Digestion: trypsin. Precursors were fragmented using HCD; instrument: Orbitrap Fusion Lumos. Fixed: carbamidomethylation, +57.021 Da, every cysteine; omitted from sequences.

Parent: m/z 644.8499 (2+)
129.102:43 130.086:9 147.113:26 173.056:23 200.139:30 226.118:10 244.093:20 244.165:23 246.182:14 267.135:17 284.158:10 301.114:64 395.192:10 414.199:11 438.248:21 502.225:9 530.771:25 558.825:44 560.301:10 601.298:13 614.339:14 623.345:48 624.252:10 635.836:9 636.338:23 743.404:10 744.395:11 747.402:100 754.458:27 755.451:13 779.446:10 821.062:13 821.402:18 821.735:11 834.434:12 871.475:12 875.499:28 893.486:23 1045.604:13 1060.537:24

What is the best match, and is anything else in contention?
* [Carbamyl]-EAGLKPFEQVK 90%

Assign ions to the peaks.
  129.102 y1-H2O
  130.086 y1-NH3
  147.113 y1
  173.056 b1
  244.093 b2
  246.182 y2
  301.114 b3
  414.199 b4
  438.248 y7 2+
  558.825 y10 2+
  601.298 internal PFEQV
  636.338 parent-NH3 2+
  747.402 y6
  875.499 y7
  1045.604 y9